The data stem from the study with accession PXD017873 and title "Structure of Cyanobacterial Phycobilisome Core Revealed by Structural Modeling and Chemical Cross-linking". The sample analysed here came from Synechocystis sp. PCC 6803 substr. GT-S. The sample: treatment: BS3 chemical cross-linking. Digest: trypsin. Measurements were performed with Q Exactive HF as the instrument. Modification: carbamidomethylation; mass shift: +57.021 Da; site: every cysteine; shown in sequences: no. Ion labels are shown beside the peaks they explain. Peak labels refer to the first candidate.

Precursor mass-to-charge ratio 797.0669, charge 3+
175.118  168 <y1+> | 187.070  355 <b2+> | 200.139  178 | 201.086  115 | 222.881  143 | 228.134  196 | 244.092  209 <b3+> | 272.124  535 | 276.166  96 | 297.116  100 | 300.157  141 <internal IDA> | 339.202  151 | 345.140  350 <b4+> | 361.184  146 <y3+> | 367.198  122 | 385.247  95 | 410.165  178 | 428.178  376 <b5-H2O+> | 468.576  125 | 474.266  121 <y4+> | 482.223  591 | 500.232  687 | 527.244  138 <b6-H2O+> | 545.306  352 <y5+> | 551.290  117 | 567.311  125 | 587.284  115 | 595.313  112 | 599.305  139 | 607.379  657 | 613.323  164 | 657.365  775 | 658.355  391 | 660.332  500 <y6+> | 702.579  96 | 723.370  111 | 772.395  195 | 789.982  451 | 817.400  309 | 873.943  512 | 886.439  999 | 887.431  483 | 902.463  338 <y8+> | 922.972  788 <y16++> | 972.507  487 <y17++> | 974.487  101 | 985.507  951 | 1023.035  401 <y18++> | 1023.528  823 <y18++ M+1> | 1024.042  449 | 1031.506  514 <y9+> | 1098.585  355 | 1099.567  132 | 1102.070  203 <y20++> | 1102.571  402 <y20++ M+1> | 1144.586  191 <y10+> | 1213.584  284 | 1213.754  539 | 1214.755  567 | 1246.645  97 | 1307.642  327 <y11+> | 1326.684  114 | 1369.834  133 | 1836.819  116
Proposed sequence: DAGTTVVITSHYLEEIDALADR
Match confidence: secure
Mods: none | Theoretical neutral mass: 2388.1809 Da | Precursor error: -0.8 ppm | Explained intensity: 36% | Cleavages seen: 14 of 21 | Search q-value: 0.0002 | Taxon: Synechocystis sp. | Measured neutral mass: 2388.179 Da | Order taken from the database: D1-A2, V7-H11, E15-I16, A20-D21